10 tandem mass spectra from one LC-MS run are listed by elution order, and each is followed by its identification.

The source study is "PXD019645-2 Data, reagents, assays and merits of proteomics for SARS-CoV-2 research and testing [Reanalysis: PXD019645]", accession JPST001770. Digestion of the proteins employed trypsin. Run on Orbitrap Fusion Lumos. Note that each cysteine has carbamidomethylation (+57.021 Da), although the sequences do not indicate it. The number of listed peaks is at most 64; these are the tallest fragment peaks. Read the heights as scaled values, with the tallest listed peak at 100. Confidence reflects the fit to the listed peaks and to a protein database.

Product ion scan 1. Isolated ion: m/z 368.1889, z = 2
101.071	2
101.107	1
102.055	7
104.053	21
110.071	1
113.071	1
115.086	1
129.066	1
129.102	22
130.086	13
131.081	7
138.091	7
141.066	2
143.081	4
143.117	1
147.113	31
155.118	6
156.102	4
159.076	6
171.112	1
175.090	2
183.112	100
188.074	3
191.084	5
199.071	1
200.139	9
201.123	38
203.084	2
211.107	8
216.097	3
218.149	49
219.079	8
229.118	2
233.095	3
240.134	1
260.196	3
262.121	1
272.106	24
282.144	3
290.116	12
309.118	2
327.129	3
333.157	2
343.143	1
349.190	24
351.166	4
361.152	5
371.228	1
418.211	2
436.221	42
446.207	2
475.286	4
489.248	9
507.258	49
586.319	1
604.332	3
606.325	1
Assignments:
y1 +K 147.113
y2 +A 218.149
y3 +M 349.190
y4 +S 436.221
y5 +A 507.258
y6 +V 606.325
b2 +EV 229.118
y1-H2O 129.102
y1-NH3 130.086
y2-H2O 200.139
y4-H2O 418.211
y5-H2O 489.248
b2-H2O 211.107
b3-H2O 282.144
a1 102.055
a2 201.123
int. AS-CO 131.081
int. AS-H2O 141.066
int. VA-CO 143.117
int. AS 159.076
int. VA 171.112
int. MA-CO 175.090
int. SM-CO 191.084
int. MA 203.084
int. SM 219.079
int. ASM-H2O 272.106
int. ASM 290.116
int. ASMA 361.152
immonium K 101.107
immonium M 104.053
Candidate: EVASMAK
Certainty: 99%
Stretches of unproven order: none

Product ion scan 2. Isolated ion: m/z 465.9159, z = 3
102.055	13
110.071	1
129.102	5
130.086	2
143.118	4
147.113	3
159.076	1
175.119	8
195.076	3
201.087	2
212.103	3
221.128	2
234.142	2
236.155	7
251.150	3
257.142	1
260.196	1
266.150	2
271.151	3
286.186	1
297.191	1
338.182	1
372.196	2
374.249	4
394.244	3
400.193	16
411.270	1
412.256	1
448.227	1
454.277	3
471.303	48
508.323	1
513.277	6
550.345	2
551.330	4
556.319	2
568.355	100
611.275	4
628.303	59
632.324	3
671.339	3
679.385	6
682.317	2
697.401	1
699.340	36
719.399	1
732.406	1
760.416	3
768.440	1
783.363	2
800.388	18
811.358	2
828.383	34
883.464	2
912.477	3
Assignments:
y1 +R 175.119
y3 +AK 374.249
y4 +P 471.303
y4++ 236.155
y5 +P 568.355
y6 +E 697.401
y7 +A 768.440
y8 +D 883.464
b2 +RN 271.151
b3 +E 400.193
b4 +I 513.277
b4++ 257.142
b5 +D 628.303
b6 +A 699.340
b7 +E 828.383
y2-NH3 286.186
y4-NH3 454.277
y5-NH3 551.330
y6-H2O 679.385
b5-NH3 611.275
b6-NH3 682.317
b7-NH3 811.358
a3 372.196
a7 800.388
int. AE 201.087
int. PPA 266.150
int. PAK 297.191
int. PPAK 394.244
immonium E 102.055
Candidate: RNEIDAEPPAKR
Certainty: 99%
Stretches of unproven order: R1-N2, A10-K11

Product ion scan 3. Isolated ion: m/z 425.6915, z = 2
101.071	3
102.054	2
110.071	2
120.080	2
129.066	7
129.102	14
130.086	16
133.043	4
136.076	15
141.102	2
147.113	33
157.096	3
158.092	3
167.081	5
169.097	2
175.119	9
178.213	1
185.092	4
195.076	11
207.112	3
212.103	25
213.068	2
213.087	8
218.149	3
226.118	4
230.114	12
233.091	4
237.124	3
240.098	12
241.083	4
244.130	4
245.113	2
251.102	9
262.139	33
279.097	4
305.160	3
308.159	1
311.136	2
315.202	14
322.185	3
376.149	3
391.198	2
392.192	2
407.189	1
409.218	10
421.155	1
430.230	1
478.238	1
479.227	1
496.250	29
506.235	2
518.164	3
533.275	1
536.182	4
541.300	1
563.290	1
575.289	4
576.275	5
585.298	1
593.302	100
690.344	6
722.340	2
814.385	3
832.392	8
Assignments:
y1 +K 147.113
y2 +A 218.149
y3 +P 315.202
y4 +D 430.230
y6 +PY 690.344
b3 +CPY 421.155
b4 +D 536.182
y1-H2O 129.102
y1-NH3 130.086
y5-H2O 575.289
b4-H2O 518.164
a1 133.043
int. PA-CO 141.102
int. PA 169.097
int. DP-CO 185.092
int. DP 213.087
int. YD-CO 251.102
int. YD 279.097
int. PYD 376.149
immonium Y 136.076
Candidate: CPYDPAK
Certainty: 99%
Stretches of unproven order: P2-Y3

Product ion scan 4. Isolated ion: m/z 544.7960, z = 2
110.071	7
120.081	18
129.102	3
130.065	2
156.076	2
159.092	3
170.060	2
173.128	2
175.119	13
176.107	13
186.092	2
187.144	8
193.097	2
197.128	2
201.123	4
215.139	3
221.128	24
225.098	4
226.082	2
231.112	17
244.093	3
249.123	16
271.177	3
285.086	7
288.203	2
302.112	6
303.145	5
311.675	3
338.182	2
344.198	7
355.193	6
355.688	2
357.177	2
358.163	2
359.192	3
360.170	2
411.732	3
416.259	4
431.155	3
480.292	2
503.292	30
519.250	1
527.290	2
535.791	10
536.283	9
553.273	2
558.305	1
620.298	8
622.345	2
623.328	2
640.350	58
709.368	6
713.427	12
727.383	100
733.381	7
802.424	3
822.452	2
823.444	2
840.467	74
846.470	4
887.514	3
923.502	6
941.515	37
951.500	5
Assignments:
y1 +R 175.119
y2 +L 288.203
y3 +Q 416.259
y4 +S 503.292
y5 +H 640.350
y6 +S 727.383
y7 +L 840.467
y8 +T 941.515
b2 +FT 249.123
y2-NH3 271.177
y5-H2O 622.345
y5-NH3 623.328
y5-H2O++ 311.675
y6-H2O 709.368
y6-H2O++ 355.193
y7-H2O 822.452
y7-NH3 823.444
y7-H2O++ 411.732
y8-H2O 923.502
b2-H2O 231.112
b3-H2O 344.198
a2 221.128
precursor-H2O++ 535.791
precursor-NH3++ 536.283
int. LS-CO 173.128
int. TL-CO 187.144
int. TL-H2O 197.128
int. LS 201.123
int. TL 215.139
int. SH 225.098
int. LSH 338.182
immonium H 110.071
immonium F 120.081
Candidate: FTLSHSQLR
Certainty: 99%
Stretches of unproven order: none

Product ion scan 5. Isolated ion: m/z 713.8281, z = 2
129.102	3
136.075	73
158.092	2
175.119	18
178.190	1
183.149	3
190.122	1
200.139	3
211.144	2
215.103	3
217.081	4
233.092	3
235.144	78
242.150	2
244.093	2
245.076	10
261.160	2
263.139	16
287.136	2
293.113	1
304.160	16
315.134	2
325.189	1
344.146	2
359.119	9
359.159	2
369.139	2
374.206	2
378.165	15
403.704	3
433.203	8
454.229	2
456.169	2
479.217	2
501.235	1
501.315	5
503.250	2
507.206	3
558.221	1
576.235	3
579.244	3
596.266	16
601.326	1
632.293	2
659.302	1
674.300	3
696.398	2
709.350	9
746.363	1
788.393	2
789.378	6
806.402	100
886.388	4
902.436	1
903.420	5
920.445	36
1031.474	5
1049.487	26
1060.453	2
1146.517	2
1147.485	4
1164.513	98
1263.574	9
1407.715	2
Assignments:
y1 +R 175.119
y2 +E 304.160
y3 +E 433.203
y4 +Y 596.266
y5 +L 709.350
y6 +P 806.402
y6++ 403.704
y7 +N 920.445
y8 +E 1049.487
y9 +D 1164.513
y10 +V 1263.574
y10++ 632.293
b2 +YV 263.139
b3 +D 378.165
b4 +E 507.206
y1-NH3 158.092
y2-NH3 287.136
y4-NH3 579.244
y6-H2O 788.393
y6-NH3 789.378
y7-H2O 902.436
y7-NH3 903.420
y8-H2O 1031.474
y9-NH3 1147.485
a2 235.144
int. PL-CO 183.149
int. PL 211.144
int. VD 215.103
int. DE-CO 217.081
int. EN 244.093
int. DE 245.076
int. YE 293.113
int. NPL 325.189
int. VDE 344.146
int. DEN 359.119
int. PLY 374.206
int. ENPL 454.229
int. DENP 456.169
int. PLYE 503.250
immonium Y 136.075
Candidate: YVDENPLYEER
Certainty: 99%
Stretches of unproven order: none

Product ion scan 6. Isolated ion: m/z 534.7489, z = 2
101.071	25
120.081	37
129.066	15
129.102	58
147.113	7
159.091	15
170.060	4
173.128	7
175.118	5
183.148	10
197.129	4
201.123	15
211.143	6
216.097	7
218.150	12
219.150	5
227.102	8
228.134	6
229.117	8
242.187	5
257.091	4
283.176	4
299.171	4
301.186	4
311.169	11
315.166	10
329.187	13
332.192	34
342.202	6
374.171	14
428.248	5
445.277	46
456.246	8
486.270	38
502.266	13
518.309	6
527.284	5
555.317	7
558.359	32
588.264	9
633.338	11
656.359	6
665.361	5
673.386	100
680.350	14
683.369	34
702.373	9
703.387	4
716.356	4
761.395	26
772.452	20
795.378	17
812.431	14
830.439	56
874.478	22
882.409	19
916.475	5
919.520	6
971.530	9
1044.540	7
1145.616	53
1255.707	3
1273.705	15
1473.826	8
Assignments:
y1 +R 175.118
y6 680.350
y7 +D 795.378
y8 +S 882.409
immonium F 120.081
immonium W 159.091
Candidate: WSDFGFPGR
Certainty: 90%
Stretches of unproven order: F4-G8

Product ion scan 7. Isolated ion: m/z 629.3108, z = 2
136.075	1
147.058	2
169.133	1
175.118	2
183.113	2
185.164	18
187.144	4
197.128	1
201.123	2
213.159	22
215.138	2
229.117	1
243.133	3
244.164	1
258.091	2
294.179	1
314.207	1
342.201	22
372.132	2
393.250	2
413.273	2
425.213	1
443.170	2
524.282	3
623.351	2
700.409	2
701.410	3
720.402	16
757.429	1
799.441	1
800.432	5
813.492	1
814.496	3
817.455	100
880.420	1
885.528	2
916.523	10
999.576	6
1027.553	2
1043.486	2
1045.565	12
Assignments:
y2 +PK 244.164
y7 880.420
y8 +Y 1043.486
b2 +TL 215.138
b2-H2O 197.128
a2 187.144
immonium Y 136.075
Candidate: TLYSFSEWPK
Certainty: 90%
Stretches of unproven order: T1-L2, S4-W8, P9-K10

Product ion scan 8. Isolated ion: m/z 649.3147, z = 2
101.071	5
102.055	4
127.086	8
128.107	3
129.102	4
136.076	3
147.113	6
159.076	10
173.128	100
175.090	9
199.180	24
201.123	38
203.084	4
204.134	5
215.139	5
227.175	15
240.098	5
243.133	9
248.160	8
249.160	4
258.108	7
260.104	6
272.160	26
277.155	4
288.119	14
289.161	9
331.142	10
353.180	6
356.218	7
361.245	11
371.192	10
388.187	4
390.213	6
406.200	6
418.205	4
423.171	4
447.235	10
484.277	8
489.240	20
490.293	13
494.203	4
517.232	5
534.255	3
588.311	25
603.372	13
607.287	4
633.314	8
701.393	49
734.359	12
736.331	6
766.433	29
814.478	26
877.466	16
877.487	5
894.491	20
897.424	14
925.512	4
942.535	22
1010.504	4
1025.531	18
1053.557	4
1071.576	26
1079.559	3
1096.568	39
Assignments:
y1 +K 147.113
y2 +G 204.134
y3 +W 390.213
y4 +G 447.235
y5 +W 633.314
y6 +T 734.359
y7 +Y 897.424
y8 +L 1010.504
b2 +TG 159.076
b3 +E 288.119
y1-H2O 129.102
immonium E 102.055
immonium Y 136.076
Candidate: TGELYTWGWGK
Certainty: 90%
Stretches of unproven order: T1-G2
Looks chimeric with: SIAMQYLELTK (2+), giving b2 201.123, y2 248.160, b3 272.160, y3 361.245, y5 603.372, y6 766.433, y7 894.491, y8 1025.531, y9 1096.568

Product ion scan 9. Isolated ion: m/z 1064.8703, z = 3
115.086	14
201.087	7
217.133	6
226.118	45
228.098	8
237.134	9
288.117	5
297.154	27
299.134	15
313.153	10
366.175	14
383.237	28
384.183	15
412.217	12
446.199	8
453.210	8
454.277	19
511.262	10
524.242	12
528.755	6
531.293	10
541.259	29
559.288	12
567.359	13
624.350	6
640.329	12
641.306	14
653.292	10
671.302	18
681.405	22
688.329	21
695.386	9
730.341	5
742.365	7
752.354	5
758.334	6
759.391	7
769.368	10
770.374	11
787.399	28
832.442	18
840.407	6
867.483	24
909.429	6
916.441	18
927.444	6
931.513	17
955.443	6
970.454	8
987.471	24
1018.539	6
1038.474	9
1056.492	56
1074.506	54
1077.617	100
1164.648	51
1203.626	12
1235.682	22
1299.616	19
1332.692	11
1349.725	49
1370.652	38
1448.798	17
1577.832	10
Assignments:
y3 +HVK 383.237
y4 +A 454.277
y5 +L 567.359
y6 +N 681.405
y7 +W 867.483
y9 +PL 1077.617
y10 +S 1164.648
y11 +A 1235.682
y12 +N 1349.725
y13 +V 1448.798
y14 +E 1577.832
b4 446.199
b5 +L 559.288
b6 +E 688.329
b7 +V 787.399
b8 +E 916.441
b9 +A 987.471
b10 +S 1074.506
b12 +PQ 1299.616
b13 +A 1370.652
y12-NH3 1332.692
b6-NH3 671.302
b7-NH3 770.374
b9-NH3 970.454
b10-H2O 1056.492
a2 217.133
a5 531.293
int. EA 201.087
int. PQ 226.118
int. HV 237.134
int. EAS 288.117
int. PQA 297.154
int. PSN 299.134
int. PSNL 412.217
int. PLWN 511.262
int. PSNLE 541.259
int. PLWNL 624.350
int. PSNLEV 640.329
int. PLWNLA 695.386
Candidate: FPSNLEVEASPQASSAEVNASPLWNLAHVK
Certainty: 90%
Other candidates: PFSNLEVEASPQASSAEVNASPLWNLAHVK 5%
The peaks leave doubt about the order of one residue pair.
Stretches of unproven order: F1-N4, P11-Q12, S14-A16, P22-L23, H28-K30

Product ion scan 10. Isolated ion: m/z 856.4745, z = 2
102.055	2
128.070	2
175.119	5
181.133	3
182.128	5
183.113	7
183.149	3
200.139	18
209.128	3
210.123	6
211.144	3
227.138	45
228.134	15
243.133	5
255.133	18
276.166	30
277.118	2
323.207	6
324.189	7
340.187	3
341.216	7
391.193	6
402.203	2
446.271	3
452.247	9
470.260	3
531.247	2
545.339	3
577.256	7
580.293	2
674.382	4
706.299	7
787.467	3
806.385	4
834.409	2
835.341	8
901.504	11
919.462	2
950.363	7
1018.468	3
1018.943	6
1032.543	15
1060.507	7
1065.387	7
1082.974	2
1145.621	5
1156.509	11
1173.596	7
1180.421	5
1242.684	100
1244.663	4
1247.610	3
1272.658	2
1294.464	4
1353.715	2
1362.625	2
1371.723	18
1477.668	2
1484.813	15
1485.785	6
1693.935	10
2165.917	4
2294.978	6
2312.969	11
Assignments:
y1 +R 175.119
y4 +TVA 446.271
y5 +V 545.339
y6 +E 674.382
y7 +L 787.467
y8 +N 901.504
y9 +M 1032.543
y10 +L 1145.621
y11 +P 1242.684
y12 +E 1371.723
y13 +L 1484.813
b2 +QV 228.134
b3 +L 341.216
b4 +E 470.260
y12-H2O 1353.715
b2-H2O 210.123
b3-H2O 323.207
b3-NH3 324.189
b4-H2O 452.247
a2 200.139
int. PL-CO 183.149
int. PL 211.144
int. LE 243.133
int. LEP 340.187
immonium E 102.055
Candidate: QVLEPLMNLEVTVAR
Certainty: 99%
Stretches of unproven order: Q1-V2, T12-A14